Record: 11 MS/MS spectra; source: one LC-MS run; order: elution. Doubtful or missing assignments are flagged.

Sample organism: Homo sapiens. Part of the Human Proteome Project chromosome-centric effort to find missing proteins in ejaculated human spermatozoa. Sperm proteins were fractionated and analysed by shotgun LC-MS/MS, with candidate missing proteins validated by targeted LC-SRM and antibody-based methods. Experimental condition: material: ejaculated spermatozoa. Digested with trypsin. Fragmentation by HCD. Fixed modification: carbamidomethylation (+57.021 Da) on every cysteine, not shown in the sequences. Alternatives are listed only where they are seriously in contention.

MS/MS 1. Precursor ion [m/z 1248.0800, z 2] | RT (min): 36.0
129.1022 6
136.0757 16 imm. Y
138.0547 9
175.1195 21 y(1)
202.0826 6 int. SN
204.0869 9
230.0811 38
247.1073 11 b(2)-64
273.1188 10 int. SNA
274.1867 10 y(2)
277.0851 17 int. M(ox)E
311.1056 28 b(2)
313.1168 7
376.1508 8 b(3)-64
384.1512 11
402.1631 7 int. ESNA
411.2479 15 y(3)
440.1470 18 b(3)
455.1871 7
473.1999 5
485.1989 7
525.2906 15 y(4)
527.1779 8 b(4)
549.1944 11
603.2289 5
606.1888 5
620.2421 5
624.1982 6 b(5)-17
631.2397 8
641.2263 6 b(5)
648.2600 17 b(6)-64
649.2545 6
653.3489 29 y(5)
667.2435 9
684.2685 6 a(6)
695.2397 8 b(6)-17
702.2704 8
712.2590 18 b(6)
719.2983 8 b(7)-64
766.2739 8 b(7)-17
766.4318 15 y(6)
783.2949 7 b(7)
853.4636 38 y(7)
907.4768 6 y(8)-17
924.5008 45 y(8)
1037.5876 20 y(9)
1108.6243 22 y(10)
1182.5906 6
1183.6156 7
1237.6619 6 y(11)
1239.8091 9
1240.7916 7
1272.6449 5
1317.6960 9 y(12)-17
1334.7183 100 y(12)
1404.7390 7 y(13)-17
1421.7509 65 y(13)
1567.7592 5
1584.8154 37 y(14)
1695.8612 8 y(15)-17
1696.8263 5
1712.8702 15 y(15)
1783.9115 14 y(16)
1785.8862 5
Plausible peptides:
1. YM(ox)ESNAAQYSPEALASIQNHVR | 99%
Mods: oxidation on M2 | Chemical formula: C106H163N31O37S | Calculated mass: 2494.1547 Da | Precursor neutral mass: 2494.145 Da

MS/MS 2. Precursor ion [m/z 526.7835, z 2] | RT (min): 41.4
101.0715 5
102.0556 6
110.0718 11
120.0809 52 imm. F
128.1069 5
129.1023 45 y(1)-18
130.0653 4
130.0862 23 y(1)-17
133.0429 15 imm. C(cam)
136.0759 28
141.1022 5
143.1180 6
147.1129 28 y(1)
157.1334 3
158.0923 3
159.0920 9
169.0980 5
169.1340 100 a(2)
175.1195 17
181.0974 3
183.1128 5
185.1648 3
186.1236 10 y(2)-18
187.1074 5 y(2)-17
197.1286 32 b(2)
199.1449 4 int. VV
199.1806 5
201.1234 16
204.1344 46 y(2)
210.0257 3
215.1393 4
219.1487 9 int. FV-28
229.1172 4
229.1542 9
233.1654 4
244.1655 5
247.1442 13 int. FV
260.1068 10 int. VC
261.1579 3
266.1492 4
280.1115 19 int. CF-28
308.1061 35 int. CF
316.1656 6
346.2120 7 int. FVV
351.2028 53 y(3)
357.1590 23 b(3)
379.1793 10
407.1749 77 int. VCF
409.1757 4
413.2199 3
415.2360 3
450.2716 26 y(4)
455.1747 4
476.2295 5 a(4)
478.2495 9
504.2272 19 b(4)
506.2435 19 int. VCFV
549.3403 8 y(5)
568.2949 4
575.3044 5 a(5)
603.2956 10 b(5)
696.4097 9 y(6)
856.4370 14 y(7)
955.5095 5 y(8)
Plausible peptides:
1. PVCFVVFGK | 99%
Mods: only the fixed ones | Chemical formula: C51H77N11O11S | Calculated mass: 1051.5525 Da | Precursor neutral mass: 1051.552 Da

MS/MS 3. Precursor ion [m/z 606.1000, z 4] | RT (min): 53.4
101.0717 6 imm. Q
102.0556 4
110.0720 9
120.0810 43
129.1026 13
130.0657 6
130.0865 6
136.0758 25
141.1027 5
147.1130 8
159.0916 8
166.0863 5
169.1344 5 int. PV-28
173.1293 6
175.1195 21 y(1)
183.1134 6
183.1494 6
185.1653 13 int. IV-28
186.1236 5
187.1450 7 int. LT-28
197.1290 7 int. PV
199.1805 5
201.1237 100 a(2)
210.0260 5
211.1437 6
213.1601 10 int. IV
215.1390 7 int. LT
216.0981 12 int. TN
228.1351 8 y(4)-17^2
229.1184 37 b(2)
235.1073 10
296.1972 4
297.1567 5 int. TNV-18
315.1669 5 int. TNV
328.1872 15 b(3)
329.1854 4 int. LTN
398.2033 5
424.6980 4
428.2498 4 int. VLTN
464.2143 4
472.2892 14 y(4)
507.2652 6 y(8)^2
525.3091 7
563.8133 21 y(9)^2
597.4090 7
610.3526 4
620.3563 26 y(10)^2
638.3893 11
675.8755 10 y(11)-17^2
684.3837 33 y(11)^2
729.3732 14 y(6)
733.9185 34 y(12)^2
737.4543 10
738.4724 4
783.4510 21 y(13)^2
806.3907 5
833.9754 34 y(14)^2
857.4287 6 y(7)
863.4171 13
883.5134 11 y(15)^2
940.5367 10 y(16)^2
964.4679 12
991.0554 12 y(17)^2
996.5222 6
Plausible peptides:
1. DIVLTNVTVVQLLRQPCPVTR | 90%
Mods: only the fixed ones | Chemical formula: C106H185N31O31S | Calculated mass: 2420.3573 Da | Precursor neutral mass: 2420.371 Da

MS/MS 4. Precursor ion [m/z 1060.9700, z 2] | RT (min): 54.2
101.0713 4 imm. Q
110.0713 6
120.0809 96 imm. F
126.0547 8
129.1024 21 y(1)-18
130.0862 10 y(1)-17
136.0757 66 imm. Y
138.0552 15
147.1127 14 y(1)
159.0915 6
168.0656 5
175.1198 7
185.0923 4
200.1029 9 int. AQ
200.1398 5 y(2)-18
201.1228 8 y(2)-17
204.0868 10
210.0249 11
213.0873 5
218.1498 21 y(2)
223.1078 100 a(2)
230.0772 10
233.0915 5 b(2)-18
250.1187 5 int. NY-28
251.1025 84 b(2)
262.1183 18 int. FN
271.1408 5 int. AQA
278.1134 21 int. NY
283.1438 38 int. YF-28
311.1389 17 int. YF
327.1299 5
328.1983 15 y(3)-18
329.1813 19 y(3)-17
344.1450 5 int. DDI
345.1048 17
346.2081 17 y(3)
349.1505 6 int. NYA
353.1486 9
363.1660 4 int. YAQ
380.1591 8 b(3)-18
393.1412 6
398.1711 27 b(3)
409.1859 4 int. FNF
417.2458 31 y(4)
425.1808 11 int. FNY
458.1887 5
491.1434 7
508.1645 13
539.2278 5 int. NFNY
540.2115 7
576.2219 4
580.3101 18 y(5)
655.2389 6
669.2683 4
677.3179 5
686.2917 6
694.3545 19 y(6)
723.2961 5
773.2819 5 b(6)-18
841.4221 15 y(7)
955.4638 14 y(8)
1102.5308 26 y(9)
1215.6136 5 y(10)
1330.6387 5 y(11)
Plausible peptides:
1. SYFYN(deam)DDIFNFNYAQAK | 50%
2. SYFYNDDIFNFNYAQAK via the M+1 peak | 45%
Deamidation and a 13C precursor both add about 1 Da.
Precursor neutral mass: 2119.925 Da

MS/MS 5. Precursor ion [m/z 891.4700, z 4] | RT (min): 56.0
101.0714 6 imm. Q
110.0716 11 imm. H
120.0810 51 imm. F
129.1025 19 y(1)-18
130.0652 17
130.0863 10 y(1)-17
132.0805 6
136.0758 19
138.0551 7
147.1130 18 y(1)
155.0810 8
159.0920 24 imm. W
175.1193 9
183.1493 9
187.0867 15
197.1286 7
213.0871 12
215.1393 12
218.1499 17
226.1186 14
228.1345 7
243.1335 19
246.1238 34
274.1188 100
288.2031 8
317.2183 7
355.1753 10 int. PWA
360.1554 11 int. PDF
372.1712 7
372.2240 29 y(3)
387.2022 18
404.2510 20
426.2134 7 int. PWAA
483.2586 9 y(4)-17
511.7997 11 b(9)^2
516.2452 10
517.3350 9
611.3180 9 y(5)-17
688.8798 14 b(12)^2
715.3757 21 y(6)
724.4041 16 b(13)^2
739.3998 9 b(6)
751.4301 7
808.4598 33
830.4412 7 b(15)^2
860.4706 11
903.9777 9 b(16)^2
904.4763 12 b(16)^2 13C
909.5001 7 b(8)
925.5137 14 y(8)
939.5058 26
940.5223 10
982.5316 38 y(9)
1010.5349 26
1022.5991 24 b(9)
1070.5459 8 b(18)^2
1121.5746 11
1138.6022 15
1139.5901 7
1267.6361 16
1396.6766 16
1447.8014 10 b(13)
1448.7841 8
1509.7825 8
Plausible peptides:
1. IIHTHHLGLPWAAPDFWFLNNVGPISQQPQK via the M+1 peak | 85%
Mods: none | Chemical formula: C169H245N45O41 | Calculated mass: 3560.8470 Da | Precursor neutral mass: 3561.851 Da (M+1 peak)

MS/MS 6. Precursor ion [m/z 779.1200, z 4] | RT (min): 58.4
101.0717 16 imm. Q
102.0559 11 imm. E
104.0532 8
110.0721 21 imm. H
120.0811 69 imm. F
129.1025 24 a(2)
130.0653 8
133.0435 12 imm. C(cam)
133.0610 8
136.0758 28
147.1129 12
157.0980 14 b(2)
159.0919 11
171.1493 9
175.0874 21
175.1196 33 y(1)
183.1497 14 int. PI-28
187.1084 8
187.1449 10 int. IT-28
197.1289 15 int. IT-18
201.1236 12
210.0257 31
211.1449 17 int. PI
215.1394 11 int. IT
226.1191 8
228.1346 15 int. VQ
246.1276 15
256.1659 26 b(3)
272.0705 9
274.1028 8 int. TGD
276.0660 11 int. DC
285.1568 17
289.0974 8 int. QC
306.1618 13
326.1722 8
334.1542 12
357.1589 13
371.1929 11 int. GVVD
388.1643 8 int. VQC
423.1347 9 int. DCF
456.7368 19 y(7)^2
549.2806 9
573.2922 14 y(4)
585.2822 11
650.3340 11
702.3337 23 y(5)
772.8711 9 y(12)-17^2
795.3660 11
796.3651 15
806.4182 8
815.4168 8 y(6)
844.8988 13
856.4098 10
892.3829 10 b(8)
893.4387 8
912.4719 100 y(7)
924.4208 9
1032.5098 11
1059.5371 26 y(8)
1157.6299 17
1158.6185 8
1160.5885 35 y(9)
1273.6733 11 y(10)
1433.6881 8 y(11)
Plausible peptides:
1. VGVVDCFDTSTGDVVQCITFPIEFNHR via the M+1 peak | 90%
Mods: only the fixed ones | Chemical formula: C136H206N36O44S2 | Calculated mass: 3111.4430 Da | Precursor neutral mass: 3112.451 Da (M+1 peak)

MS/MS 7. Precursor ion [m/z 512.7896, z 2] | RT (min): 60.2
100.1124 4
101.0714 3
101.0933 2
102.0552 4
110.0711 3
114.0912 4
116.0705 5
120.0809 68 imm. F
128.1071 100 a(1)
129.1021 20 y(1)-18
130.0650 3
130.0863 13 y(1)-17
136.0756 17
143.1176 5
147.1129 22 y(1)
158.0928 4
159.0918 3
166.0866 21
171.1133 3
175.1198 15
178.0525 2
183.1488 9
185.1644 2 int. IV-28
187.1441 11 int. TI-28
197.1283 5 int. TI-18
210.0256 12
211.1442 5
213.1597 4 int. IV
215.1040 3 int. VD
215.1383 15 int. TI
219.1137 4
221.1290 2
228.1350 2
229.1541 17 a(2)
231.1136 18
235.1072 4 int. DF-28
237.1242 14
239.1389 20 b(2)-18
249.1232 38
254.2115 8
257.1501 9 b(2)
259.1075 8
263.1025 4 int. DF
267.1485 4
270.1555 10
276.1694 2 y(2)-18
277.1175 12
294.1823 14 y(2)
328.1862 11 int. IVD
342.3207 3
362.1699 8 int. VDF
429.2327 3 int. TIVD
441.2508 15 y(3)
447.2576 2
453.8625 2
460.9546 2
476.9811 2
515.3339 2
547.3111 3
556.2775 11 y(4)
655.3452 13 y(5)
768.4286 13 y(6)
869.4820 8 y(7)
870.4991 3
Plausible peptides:
1. (ac)-ITIVDFFK | 99%
Mods: acetylation on the N-terminus | Chemical formula: C51H77N9O13 | Calculated mass: 1023.5641 Da | Precursor neutral mass: 1023.565 Da

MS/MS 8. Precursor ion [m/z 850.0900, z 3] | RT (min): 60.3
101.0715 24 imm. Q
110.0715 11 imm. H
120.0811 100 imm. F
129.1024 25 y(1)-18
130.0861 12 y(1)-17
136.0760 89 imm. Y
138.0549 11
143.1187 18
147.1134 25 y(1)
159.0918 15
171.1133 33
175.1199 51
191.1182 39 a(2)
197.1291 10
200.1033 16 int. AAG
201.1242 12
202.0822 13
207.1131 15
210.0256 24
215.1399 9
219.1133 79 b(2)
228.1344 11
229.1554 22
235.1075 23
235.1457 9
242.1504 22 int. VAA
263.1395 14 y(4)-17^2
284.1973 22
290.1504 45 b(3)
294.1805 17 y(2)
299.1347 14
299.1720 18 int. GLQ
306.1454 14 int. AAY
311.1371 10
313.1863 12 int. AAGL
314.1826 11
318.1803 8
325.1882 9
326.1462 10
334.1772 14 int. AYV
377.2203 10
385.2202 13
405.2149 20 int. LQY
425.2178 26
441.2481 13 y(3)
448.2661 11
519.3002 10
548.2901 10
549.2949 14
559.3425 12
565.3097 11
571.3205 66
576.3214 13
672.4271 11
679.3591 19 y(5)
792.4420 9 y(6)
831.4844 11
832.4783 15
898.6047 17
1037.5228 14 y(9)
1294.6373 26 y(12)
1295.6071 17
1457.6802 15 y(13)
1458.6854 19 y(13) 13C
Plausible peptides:
1. FAAYVVAAGLQYGAEGGMLHTFFK | 90%
Mods: none | Chemical formula: C121H174N28O31S | Calculated mass: 2547.2621 Da | Precursor neutral mass: 2547.248 Da

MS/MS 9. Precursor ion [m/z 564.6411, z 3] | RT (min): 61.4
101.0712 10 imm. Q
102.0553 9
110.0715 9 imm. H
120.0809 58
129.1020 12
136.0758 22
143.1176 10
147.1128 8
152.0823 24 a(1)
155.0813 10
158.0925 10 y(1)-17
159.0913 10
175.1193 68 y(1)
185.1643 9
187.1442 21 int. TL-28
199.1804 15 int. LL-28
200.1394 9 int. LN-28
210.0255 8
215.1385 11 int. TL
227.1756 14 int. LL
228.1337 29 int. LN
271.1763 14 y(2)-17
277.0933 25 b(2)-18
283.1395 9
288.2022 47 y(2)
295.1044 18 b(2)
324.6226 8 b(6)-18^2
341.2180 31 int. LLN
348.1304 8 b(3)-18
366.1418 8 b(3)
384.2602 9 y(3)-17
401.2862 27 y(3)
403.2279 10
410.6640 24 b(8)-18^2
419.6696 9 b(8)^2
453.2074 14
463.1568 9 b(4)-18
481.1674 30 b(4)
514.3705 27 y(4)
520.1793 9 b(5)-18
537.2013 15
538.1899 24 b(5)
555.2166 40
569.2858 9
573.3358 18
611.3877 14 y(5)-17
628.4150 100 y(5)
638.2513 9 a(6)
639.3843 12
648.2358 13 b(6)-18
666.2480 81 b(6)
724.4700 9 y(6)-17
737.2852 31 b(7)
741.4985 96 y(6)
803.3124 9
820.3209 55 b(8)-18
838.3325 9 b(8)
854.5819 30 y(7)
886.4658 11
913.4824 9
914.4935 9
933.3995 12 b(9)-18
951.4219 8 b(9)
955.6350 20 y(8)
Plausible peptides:
1. (ac)-HDADGQATLLNLLLR | 99%
Mods: acetylation on the N-terminus | Chemical formula: C73H122N22O24 | Calculated mass: 1690.9002 Da | Precursor neutral mass: 1690.901 Da

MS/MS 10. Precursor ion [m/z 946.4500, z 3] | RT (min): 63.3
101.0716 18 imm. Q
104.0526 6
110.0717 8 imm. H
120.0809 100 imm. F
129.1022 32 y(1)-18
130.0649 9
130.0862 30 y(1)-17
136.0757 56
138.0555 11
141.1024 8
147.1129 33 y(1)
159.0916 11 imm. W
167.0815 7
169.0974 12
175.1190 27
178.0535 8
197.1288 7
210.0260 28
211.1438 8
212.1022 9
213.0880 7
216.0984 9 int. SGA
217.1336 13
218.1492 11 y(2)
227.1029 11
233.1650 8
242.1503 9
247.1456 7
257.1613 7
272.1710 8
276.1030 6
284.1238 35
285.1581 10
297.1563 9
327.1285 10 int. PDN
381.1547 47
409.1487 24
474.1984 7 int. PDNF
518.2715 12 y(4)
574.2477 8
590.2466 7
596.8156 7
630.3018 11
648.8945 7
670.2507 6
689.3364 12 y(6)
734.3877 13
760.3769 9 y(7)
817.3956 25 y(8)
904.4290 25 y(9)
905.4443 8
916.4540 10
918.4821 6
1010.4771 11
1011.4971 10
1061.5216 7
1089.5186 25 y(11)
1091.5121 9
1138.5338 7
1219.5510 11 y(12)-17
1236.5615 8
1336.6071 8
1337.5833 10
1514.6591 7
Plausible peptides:
1. (ac)-SGAFGHLFRPDNFIFGQSGAGNNWAK | 90%
Mods: acetylation on the N-terminus | Chemical formula: C130H181N37O36 | Calculated mass: 2836.3470 Da | Precursor neutral mass: 2836.328 Da

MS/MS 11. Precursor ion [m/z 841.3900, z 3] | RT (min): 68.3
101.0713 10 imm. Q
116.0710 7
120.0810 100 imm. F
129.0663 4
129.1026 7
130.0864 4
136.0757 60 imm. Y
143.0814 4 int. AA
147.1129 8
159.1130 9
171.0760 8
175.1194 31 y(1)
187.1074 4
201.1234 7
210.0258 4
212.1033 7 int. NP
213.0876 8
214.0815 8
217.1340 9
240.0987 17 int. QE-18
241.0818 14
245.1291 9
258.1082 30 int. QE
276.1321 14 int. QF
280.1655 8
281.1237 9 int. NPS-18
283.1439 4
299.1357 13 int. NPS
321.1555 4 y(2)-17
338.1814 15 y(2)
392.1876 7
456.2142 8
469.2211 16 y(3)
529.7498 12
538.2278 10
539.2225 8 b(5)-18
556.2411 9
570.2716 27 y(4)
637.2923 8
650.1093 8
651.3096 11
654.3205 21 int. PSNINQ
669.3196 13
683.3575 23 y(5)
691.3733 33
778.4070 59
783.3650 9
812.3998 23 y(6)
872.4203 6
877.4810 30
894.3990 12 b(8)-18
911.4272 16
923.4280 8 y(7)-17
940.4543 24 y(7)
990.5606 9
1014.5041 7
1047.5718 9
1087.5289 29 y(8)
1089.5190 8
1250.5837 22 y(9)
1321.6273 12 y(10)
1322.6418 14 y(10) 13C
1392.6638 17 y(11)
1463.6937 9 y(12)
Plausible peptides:
1. (carb)-TNPSNINQFAAAYFQELTMYR | 90%
Mods: carbamylation on the N-terminus | Chemical formula: C112H164N30O35S | Calculated mass: 2521.1696 Da | Precursor neutral mass: 2521.148 Da